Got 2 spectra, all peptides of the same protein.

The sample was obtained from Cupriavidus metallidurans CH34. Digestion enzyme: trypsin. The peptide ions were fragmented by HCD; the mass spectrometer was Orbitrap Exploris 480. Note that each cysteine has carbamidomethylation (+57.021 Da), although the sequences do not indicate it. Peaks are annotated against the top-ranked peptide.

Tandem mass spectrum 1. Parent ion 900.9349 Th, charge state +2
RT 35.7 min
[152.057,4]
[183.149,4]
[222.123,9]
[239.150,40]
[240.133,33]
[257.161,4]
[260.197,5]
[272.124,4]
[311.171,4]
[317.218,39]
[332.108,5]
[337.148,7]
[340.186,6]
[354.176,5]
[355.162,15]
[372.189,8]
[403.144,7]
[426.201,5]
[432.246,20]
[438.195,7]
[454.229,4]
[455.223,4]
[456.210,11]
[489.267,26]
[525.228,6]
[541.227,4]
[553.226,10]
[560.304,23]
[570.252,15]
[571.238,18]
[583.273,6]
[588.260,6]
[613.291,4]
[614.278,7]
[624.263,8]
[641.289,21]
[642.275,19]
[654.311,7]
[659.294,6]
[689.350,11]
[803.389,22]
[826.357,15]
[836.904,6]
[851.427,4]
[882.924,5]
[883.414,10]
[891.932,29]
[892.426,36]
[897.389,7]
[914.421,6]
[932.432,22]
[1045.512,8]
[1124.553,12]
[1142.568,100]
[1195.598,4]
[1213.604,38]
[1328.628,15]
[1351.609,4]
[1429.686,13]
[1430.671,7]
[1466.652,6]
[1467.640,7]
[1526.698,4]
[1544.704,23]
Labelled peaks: 239.150: b2-H2O, 240.133: b2-NH3, 257.161: b2, 260.197: y2, 317.218: y3, 332.108: internal-DTD, 340.186: internal-PIE, 354.176: b3-H2O, 355.162: b3-NH3, 372.189: b3, 403.144: internal-DTDA, 432.246: y4, 454.229: internal-PIEN, 455.223: b4-H2O, 456.210: b4-NH3, 489.267: y5, 560.304: y6, 570.252: b5-H2O, 571.238: b5-NH3, 583.273: internal-PIENE, 588.260: b5, 641.289: b6-H2O, 642.275: b6-NH3, 654.311: internal-PIENEA, 659.294: b6, 689.350: y7, 803.389: y8, 836.904: y16^2, 851.427: b8-H2O, 891.932: parent-H2O^2, 892.426: parent-NH3^2, 914.421: y9-H2O, 932.432: y9, 1045.512: y10, 1124.553: y11-H2O, 1142.568: y11, 1195.598: y12-H2O, 1213.604: y12, 1328.628: y13, 1351.609: b13-H2O, 1429.686: y14, 1526.698: y15-H2O, 1544.704: y15
Suggested sequence: QKDTDAPIENEAGN[+0.9840]GLK (prob. 0.99)

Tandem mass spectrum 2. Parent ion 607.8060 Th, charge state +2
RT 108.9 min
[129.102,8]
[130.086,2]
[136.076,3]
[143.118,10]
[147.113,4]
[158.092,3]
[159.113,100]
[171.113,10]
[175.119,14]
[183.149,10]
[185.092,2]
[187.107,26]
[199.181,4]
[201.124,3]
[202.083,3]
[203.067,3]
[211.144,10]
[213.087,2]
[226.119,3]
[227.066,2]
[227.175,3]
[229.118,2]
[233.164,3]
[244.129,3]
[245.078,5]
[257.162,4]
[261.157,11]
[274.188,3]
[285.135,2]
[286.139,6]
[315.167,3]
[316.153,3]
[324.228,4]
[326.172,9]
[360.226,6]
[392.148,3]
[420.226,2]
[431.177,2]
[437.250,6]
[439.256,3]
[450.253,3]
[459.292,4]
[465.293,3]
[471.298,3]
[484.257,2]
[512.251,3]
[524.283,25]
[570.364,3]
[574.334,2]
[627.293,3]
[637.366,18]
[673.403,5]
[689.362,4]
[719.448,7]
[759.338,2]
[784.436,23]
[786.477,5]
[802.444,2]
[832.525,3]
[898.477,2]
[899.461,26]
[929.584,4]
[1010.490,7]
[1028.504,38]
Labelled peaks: 136.076: immonium Y, 158.092: y1-NH3, 159.113: a2, 175.119: y1, 187.107: b2, 201.124: internal-LS, 227.066: internal-EN[+0.9840]-H2O, 229.118: internal-VE, 245.078: internal-EN[+0.9840], 257.162: y2-NH3, 274.188: y2, 316.153: b3, 392.148: internal-EN[+0.9840]F, 420.226: y3-NH3, 431.177: b4, 437.250: y3, 524.283: y4, 637.366: y5, 784.436: y6, 899.461: y7, 1010.490: y8-H2O, 1028.504: y8
Suggested sequence: SVEN[+0.9840]FLSYVR (prob. 0.99)

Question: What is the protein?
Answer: Peptidyl-prolyl cis-trans isomerase (ppiB, Q1LPF8).

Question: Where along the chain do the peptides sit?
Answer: SVENFLSYVR (25-34), QKDTDAPIENEAGNGLK (63-79).

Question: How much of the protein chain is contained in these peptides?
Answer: 27 of the 166 residues, or 16%.